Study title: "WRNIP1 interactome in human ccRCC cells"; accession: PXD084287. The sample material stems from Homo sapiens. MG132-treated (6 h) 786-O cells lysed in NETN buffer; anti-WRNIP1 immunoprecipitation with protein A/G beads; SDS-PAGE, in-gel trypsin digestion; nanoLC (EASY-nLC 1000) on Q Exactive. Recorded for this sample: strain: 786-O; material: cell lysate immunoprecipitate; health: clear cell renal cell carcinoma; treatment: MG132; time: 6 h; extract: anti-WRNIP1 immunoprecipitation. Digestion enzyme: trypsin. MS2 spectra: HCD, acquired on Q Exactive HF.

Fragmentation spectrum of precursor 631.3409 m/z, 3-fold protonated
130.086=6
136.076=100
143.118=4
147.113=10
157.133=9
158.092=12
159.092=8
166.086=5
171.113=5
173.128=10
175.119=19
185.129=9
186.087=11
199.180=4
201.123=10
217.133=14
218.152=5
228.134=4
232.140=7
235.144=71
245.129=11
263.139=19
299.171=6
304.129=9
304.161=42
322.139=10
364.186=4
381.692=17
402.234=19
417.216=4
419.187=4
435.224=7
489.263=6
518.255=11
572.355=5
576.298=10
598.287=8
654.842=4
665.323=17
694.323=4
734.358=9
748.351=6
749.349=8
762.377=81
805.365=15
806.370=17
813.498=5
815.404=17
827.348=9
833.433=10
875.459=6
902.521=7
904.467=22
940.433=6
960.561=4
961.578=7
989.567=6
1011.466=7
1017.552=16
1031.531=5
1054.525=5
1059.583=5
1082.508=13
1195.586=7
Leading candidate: KYAWQGVALLPFVDER (prob. 99%)
PTMs: none; Chemical formula: C90H134N22O23; Mass error: +0.9 ppm; Intensity explained: 54%; Protein match: 5'-3' exoribonuclease 2 (XRN2, Q9H0D6)
Ion assignments:
mz,ion
136.08,Imm-Y
762.38,y6
304.16,y2
904.47,b8
175.12,y1
665.32,y5
381.69,y6²⁺
1017.55,b9
217.13,internal PF-CO
158.09,y1-NH3
518.26,y4
186.09,internal QG
245.13,internal PF
833.43,b7
185.13,internal AL
734.36,b6
157.13,internal AL-CO
159.09,Imm-W
875.46,y7
171.11,internal VA
1059.58,y9
143.12,internal VA-CO
419.19,y3
417.22,b7²⁺
228.13,internal GVA